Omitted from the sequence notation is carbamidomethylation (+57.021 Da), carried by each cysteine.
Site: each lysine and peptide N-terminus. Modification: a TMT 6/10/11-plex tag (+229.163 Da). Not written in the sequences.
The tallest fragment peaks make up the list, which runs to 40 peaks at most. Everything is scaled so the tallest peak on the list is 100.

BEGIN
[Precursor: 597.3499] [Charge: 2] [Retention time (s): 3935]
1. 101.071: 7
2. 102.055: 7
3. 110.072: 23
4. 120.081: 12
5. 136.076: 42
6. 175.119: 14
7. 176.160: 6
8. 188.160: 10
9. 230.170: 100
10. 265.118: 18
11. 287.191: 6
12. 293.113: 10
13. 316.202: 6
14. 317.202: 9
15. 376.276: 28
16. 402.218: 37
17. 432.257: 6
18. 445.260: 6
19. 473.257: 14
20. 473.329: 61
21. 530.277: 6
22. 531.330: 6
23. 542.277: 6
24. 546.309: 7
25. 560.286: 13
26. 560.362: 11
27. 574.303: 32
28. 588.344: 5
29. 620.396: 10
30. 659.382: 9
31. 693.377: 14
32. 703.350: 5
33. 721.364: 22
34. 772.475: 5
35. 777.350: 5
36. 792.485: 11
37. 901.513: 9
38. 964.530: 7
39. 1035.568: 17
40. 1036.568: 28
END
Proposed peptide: GDATFPK (very strong, 99%)
Chemical formula: C49[13C]8H90N10[15N]2O15 | Error: -0.4 ppm | Explained intensity: 56% | Bond coverage: 6 of 6 | Precursor neutral mass: 1192.685 Da | Peptide ends: one end was not made by the enzyme
Interpreted peaks: 120.081 (immonium F) | 230.170 (tag ion) | 287.191 (b1) | 376.276 (y1) | 402.218 (b2) | 445.260 (a3) | 473.257 (b3) | 473.329 (y2) | 546.309 (a4) | 574.303 (b4) | 588.344 (precursor-H2O++) | 620.396 (y3) | 693.377 (a5) | 721.364 (b5) | 792.485 (y5)

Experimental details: Sample source (organism): Canis lupus familiaris. Enzymatic digestion was performed using trypsin. MS used: Q Exactive Plus.